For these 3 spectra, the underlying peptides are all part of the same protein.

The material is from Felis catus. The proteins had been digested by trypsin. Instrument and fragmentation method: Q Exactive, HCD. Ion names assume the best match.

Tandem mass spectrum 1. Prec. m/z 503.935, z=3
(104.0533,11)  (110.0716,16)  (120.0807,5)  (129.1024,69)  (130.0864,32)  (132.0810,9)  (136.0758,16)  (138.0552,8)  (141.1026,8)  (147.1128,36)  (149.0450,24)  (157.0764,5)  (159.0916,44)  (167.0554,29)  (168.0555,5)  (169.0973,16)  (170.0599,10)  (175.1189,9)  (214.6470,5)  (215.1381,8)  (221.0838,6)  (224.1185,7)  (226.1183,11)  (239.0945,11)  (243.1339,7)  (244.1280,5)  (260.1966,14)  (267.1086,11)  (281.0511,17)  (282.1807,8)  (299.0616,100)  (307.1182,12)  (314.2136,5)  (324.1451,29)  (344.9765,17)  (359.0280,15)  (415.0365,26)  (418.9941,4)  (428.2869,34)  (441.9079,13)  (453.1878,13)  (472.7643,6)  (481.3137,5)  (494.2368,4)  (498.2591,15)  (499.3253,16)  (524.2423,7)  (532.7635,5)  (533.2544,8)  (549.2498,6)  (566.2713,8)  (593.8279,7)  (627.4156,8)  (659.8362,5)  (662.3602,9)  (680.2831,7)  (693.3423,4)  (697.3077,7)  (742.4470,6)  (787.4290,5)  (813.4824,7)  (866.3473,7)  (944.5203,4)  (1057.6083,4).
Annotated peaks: 104.0533 (immonium M), 110.0716 (immonium H), 129.1024 (y1-H2O), 130.0864 (y1-NH3), 147.1128 (y1), 159.0916 (immonium W), 214.6470 (y4 2+), 260.1966 (y2), 282.1807 (internal PAL), 314.2136 (y6 2+), 324.1451 (b2), 428.2869 (y4), 441.9079 (y12 3+), 453.1878 (b3), 472.7643 (y9 2+), 498.2591 (precursor-NH3 3+), 499.3253 (y5), 566.2713 (b4), 593.8279 (y11 2+), 627.4156 (y6), 662.3602 (y12 2+), 697.3077 (b5), 742.4470 (y7), 813.4824 (y8), 944.5203 (y9), 1057.6083 (y10)
Leading candidate: WHELMADKAPALK
Match confidence: 99%

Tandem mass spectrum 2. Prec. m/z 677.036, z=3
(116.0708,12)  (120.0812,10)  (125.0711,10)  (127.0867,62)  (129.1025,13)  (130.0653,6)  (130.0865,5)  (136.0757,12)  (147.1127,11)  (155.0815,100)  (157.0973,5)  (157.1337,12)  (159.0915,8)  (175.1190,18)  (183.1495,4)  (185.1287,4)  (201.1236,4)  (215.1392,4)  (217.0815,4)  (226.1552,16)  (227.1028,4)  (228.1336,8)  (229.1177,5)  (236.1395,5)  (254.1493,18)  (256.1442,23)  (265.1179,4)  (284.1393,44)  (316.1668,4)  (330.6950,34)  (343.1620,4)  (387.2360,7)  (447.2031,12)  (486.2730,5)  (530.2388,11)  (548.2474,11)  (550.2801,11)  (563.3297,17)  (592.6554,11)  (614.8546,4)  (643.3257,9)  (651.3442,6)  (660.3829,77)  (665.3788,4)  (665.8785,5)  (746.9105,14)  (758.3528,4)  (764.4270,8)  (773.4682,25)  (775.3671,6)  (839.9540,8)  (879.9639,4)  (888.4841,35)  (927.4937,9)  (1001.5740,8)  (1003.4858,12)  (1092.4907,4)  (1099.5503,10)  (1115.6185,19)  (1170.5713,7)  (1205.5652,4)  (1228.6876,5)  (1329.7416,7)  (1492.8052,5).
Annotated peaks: 127.0867 (a2), 136.0757 (immonium Y), 155.0815 (b2), 159.0915 (immonium W), 175.1190 (y1), 201.1236 (internal LD-CO), 215.1392 (internal TI), 226.1552 (a3), 228.1336 (internal IN), 229.1177 (internal LD), 236.1395 (b3-H2O), 254.1493 (b3), 256.1442 (internal PW-CO), 265.1179 (internal YT), 284.1393 (internal PW), 330.6950 (y5 2+), 343.1620 (internal NLD), 387.2360 (y6 2+), 447.2031 (internal PWY), 486.2730 (internal PPYK), 548.2474 (internal PWYT), 563.3297 (y4), 592.6554 (y14 3+), 614.8546 (y10 2+), 643.3257 (internal PVPWY), 660.3829 (y5), 665.3788 (y11 2+), 665.8785 (y11 2+ iso1), 746.9105 (y12 2+), 773.4682 (y6), 839.9540 (y13 2+), 879.9639 (y14-NH3 2+), 888.4841 (y7), 1001.5740 (y8), 1115.6185 (y9), 1329.7416 (y11), 1492.8052 (y12)
Leading candidate: GPVPWYTINLDLPPYKR
Match confidence: 99%
Probable co-eluting peptide: AIDQYIFELSR/2 at m/z 677.85, with 185.1287 (b2), 651.3442 (y5), 764.4270 (y6), 927.4937 (y7), 1170.5713 (y9)

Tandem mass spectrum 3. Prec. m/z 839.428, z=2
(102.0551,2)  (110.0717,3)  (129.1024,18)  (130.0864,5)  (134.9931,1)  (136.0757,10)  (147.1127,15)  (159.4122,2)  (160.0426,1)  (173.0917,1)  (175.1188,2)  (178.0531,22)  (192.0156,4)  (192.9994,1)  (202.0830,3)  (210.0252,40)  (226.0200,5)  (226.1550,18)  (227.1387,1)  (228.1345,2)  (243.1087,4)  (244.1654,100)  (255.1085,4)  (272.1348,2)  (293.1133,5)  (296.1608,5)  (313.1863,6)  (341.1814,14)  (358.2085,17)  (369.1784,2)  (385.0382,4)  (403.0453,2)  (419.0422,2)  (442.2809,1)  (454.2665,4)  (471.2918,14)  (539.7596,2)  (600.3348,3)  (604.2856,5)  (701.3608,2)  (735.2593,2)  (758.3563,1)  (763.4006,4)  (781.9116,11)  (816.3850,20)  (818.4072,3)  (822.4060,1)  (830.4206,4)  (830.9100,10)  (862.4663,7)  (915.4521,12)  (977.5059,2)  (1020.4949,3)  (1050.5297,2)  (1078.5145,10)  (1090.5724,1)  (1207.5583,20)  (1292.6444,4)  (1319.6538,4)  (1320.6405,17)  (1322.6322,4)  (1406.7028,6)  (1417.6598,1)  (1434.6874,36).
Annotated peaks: 102.0551 (immonium E), 129.1024 (y1-H2O), 130.0864 (y1-NH3), 136.0757 (immonium Y), 147.1127 (y1), 226.1550 (y2-H2O), 227.1387 (y2-NH3), 228.1345 (internal LN), 244.1654 (y2), 255.1085 (b2-NH3), 272.1348 (b2), 293.1133 (internal YE), 341.1814 (y3-NH3), 358.2085 (y3), 454.2665 (y4-NH3), 471.2918 (y4), 539.7596 (b9 2+), 600.3348 (y5), 604.2856 (b10 2+), 701.3608 (b6), 763.4006 (y6), 781.9116 (y13 2+), 816.3850 (b7), 830.4206 (precursor-H2O 2+), 830.9100 (precursor-NH3 2+), 862.4663 (y7), 915.4521 (b8), 1078.5145 (b9), 1090.5724 (y9), 1207.5583 (b10), 1292.6444 (a11), 1320.6405 (b11), 1406.7028 (y12), 1417.6598 (b12-NH3), 1434.6874 (b12)
Leading candidate: DRTQSLDVYELNPK
Match confidence: 99%

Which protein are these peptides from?
Acid ceramidase (ASAH1, A0ABI7WUS1).

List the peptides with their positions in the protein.
GPVPWYTINLDLPPYKR (79-95), WHELMADKAPALK (96-108), DRTQSLDVYELNPK (331-344).

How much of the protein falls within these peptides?
44 of 429 residues (10%).